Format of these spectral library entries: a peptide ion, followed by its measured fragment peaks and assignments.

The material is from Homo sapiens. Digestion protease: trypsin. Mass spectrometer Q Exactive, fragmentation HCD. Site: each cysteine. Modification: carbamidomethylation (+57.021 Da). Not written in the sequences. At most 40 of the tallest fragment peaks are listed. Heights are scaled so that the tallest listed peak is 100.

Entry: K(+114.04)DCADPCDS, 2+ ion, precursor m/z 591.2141
```text
704.269  100 b5;
373.118  72 DPC internal;
478.162  50 y4;
221.077  46 y2;
258.091  45 PC internal;
115.087  43;
282.109  38;
203.067  33 y2-H2O;
133.044  31 C(cam) immonium;
358.173  27 b2;
230.096  26 PC-CO internal;
106.051  21 y1;
276.065  21 DC internal;
244.130  19;
686.258  19 b5-H2O;
301.151  18;
381.108  17 y3;
217.660  15;
589.241  15 b4;
347.103  13 DCA internal;
518.205  12 b3;
460.151  11 y4-H2O;
363.098  10 y3-H2O;
185.056  9;
167.082  9;
961.355  8 b7;
340.163  7 b2-H2O;
352.637  7 b5²⁺;
488.146  6 DPCD internal;
647.244  6;
116.035  5;
186.040  5;
129.103  4;
801.325  4 b6;
161.056  4;
232.075  4 CA internal;
116.071  4;
141.103  4;
461.148  4;
615.257  4
```
Estimated confidence: high

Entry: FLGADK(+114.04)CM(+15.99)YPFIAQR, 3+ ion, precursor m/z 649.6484
```text
120.081  100 F immonium;
233.165  65 a2;
731.422  60 y6;
374.216  25 y3;
136.076  18 Y immonium;
261.160  15 b2;
175.119  14 y1;
110.072  14;
487.300  14 y4;
187.145  11;
634.370  11 y5;
894.486  11 y7;
129.103  7;
366.214  7 y6²⁺;
217.134  7 PF-CO internal;
245.129  7 PF internal;
318.182  6 b3;
303.178  6 y2;
209.104  6;
147.113  6;
133.086  5;
1137.556  5 y9-CH4SO;
155.071  5;
977.527  4 y8-CH4SO;
185.165  4;
101.072  4 Q immonium;
215.139  4;
302.406  4;
133.061  4;
664.328  4;
1041.526  4 y8;
199.181  3;
171.113  3 LG internal;
201.123  3;
157.134  3;
677.352  3;
1201.551  3 y9;
1202.555  3 y9 iso1;
173.129  3;
130.087  3
```
Estimated confidence: high

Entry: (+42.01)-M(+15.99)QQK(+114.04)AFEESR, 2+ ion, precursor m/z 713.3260
```text
738.343  100 y6;
190.054  91 b1;
262.151  69 y2;
667.306  66 y5;
980.482  48 y7;
520.238  42 y4;
391.194  37 y3;
609.799  32 y9-H2O²⁺;
257.125  32 QQ internal;
101.072  28 Q immonium;
456.210  21;
146.093  21;
624.306  20;
175.119  20 y1;
1108.539  19 y8;
553.271  19;
240.098  16;
318.113  16 b2;
681.327  15 p-CH4SO²⁺;
656.304  15;
1236.599  14 y9;
239.114  12;
254.114  12 b2-CH4SO;
546.264  12 y8-NH3²⁺;
335.138  11;
382.173  11 b3-CH4SO;
545.769  11 y8-H2O²⁺;
601.286  11;
672.816  10;
446.172  10 b3;
482.234  8 y7-NH3²⁺;
581.782  8;
162.059  8 a1;
1091.511  7 y8-NH3;
1219.578  7 y9-NH3;
245.124  6 y2-NH3;
129.103  6;
314.182  6 K(+114.04)A internal;
148.043  5;
126.055  5
```
Estimated confidence: high

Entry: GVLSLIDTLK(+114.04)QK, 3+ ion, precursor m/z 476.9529
```text
129.103  100 a2;
173.129  32 LS-CO internal;
201.124  29 LS internal;
846.471  26 y6;
157.098  23 b2;
517.311  20 y3;
296.198  19 LSL-H2O internal;
133.086  18;
731.443  14 y5;
199.181  13 LI-CO internal;
959.555  11 y7;
143.118  10;
177.113  8;
120.082  7;
630.396  7 y4;
258.146  7 y2-NH3;
110.072  7;
136.076  7;
314.208  6 LSL internal;
218.807  6;
275.172  6 y2;
371.204  6 K(+114.04)Q internal;
455.796  6;
147.113  5 y1;
249.160  5;
257.162  5 y2-H2O;
185.165  5;
339.204  4 b4-H2O;
828.459  4 y6-H2O;
130.087  4 y1-NH3;
227.176  4 LI internal;
175.119  4;
131.071  4;
270.181  4 b3;
229.119  4 ID internal;
183.113  3 LS-H2O internal;
171.113  3;
330.166  3 IDT internal;
480.280  3 y7²⁺;
175.097  3
```
Estimated confidence: high